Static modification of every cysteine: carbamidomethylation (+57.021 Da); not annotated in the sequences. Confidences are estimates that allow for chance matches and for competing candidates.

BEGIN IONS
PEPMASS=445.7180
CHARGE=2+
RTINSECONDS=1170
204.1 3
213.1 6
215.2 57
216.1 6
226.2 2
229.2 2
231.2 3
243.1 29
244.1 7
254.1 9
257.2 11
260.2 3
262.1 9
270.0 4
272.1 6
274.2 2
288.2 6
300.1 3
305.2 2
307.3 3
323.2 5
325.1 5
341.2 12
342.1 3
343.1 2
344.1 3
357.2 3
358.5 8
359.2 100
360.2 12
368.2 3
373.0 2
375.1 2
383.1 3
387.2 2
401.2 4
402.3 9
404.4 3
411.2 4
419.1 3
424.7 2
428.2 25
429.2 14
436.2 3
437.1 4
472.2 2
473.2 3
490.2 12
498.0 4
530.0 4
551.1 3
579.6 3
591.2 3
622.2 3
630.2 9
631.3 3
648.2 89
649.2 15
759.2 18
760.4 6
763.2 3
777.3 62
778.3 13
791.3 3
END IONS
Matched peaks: 262.1 = y2, 359.2 = y3, 490.2 = y4, 591.2 = y5, 648.2 = y6, 777.3 = y7, 243.1 = b2, 300.1 = b3, 401.2 = b4, 341.2 = y3-H2O, 472.2 = y4-H2O, 473.2 = y4-NH3, 630.2 = y6-H2O, 759.2 = y7-H2O, 383.1 = b4-H2O, 215.2 = a2, 272.1 = a3, 360.2 = y3 isotope, 649.2 = y6 isotope, 778.3 = y7 isotope
Interpretation: IEGTMPDK
Estimated probability: 99%
PTMs: none
Formula: C37H63N9O14S
Calculated mass: 889.4215 Da
Precursor error: -0.1 ppm
Matched intensity: 69%
Species: Bacillus subtilis
Measured neutral mass: 889.421 Da

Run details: Species: Bacillus subtilis subsp. subtilis NCIB 3610 = ATCC 6051 = DSM 10. Experimental condition: strain: NCIB 3610; material: pellicle biofilm cells; time: 32 h. The digestion used trypsin. MS/MS fragmentation: HCD. Expect fragment mass errors of up to 0.5 m/z.